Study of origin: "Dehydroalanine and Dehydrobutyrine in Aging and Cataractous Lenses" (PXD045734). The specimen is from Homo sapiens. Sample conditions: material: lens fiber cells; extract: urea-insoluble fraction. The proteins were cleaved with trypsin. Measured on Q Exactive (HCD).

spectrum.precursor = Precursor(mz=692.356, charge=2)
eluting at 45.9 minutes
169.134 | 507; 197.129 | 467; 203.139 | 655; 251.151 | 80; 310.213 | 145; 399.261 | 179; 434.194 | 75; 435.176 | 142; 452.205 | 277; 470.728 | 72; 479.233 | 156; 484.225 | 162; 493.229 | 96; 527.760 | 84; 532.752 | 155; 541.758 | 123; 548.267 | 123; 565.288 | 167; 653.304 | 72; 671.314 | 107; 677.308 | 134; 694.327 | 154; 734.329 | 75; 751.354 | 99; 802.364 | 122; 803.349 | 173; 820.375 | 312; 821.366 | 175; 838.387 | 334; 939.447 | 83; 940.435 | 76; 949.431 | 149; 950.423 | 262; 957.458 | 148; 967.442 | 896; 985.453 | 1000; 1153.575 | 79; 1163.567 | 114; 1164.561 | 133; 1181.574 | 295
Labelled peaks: 203.14 (y2), 399.26 (y4), 452.21 (b3), 565.29 (b4), 694.33 (b5), 751.35 (b6), 838.39 (b7), 985.45 (b8), 493.23 (b8 2+), 541.76 (b9 2+), 1181.57 (b10), 434.19 (b3-H2O), 435.18 (b3-NH3), 548.27 (b4-NH3), 677.31 (b5-NH3), 734.33 (b6-NH3), 820.38 (b7-H2O), 821.37 (b7-NH3), 967.44 (b8-H2O), 484.23 (b8-H2O 2+), 532.75 (b9-H2O 2+), 1163.57 (b10-H2O), 957.46 (a8), 1153.58 (a10), 169.13 (internal PV-CO), 197.13 (internal PV), 251.15 (internal HL), 310.21 (internal PVL), 1164.56 (b10-H2O isotope)
Match: QWHLEGSFPVLA (prob. 99%)
Molecular formula: C66H94N16O17
Theoretical neutral mass: 1382.6983 Da
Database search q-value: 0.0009
Source protein: Beta-crystallin B1 (CRYBB1, P53674)
Taxon: Homo sapiens
Precursor neutral mass: 1382.697 Da
Termini: one end was not made by the enzyme
Order not fixed by the main ion series: Q1-H3, L11-A12